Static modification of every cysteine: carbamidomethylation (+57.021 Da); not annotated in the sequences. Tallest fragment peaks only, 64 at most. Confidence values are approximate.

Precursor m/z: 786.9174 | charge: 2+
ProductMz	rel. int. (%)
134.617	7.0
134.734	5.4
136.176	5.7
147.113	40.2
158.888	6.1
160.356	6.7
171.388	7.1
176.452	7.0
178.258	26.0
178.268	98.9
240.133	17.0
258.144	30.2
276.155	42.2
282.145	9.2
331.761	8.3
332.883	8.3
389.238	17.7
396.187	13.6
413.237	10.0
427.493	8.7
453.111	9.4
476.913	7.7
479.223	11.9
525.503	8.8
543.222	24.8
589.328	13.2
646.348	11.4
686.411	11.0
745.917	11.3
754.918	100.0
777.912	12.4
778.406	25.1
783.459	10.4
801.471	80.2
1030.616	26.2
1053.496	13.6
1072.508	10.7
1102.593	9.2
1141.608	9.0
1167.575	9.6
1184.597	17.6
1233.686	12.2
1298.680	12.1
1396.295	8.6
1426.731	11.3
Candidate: (pyro)-QVANM(ox)TKPTTIIEK
Match confidence: 0.99
Not ruled out: none
Calculated monoisotopic mass: 1571.8229 Da; Precursor error: -1.7 ppm; Bonds covered: 7 of 13; From protein: Fatty acid binding protein 3 (FABP3, A0A096N101); Order taken from the database: Q1-A3, T6-K7, P8-I11
Fragment annotation: [(147.113, "y1"), (276.155, "y2"), (389.238, "y3"), (801.471, "y7"), (1030.616, "y9"), (589.328, "y10 2+"), (646.348, "y11 2+"), (282.145, "b3"), (396.187, "b4"), (543.222, "b5"), (1184.597, "b11"), (1426.731, "b13"), (258.144, "y2-H2O"), (686.411, "y6-H2O"), (783.459, "y7-H2O"), (479.223, "b5-CH4SO"), (1053.496, "b10-H2O"), (1167.575, "b11-NH3"), (1233.686, "b12-CH4SO"), (754.918, "prec-CH4SO 2+"), (777.912, "prec-H2O 2+"), (778.406, "prec-NH3 2+"), (413.237, "PTTI internal")]

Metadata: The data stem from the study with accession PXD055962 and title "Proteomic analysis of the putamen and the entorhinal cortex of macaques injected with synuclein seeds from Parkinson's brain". Putamen and entorhinal cortex patches lysed in RIPA; 5 µg protein short SDS-PAGE, in-gel trypsin digestion, peptide extraction; label-free LC-MS/MS on Orbitrap Fusion Lumos. Proteins were subjected to digestion with trypsin. Fragment spectra were generated by HCD and measured on Orbitrap Fusion Lumos.